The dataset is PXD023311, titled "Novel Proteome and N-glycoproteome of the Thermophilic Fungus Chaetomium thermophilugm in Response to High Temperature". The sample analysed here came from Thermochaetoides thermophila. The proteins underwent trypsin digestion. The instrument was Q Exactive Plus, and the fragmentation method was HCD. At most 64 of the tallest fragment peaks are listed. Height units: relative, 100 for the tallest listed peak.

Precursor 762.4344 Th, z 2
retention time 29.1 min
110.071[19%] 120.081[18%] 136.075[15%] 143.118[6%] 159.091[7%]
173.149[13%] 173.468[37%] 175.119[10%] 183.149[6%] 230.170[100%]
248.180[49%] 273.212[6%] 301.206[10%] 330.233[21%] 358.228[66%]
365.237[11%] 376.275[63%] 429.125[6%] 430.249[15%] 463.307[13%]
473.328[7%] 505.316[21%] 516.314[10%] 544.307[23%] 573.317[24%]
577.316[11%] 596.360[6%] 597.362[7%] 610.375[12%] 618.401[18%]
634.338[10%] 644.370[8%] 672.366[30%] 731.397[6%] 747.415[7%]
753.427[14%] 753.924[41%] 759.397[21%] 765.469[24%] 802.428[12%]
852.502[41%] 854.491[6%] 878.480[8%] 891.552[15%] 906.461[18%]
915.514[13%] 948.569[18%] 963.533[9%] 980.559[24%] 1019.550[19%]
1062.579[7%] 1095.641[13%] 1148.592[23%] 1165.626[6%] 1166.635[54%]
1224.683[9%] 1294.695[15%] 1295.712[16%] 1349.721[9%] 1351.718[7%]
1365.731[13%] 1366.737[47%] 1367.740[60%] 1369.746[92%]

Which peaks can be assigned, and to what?
376.275 = y1; 505.316 = y2; 618.401 = y3; 765.469 = y4; 852.502 = y5; 980.559 = y6; 1166.635 = y7; 358.228 = b1; 544.307 = b2; 672.366 = b3; 759.397 = b4; 906.461 = b5; 1019.550 = b6; 1148.592 = b7; 963.533 = y6-NH3; 330.233 = a1; 516.314 = a2; 644.370 = a3; 731.397 = a4; 753.427 = precursor-H2O++; 753.924 = precursor-NH3++; 120.081 = immonium F; 159.091 = immonium W; 230.170 = intact tag

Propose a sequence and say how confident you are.
1) (+229.16)-QWQSFLEK(+229.16) (very high)
Likely interfering peptide: (+229.16)-AEFGPALFSK(+229.16) (2+, m/z 762.95): 430.249 = b2; 463.307 = y2; 577.316 = b3; 610.375 = y3; 634.338 = b4; 802.428 = b6; 891.552 = y6; 915.514 = b7; 948.569 = y7; 1062.579 = b8; 1095.641 = y8; 1224.683 = y9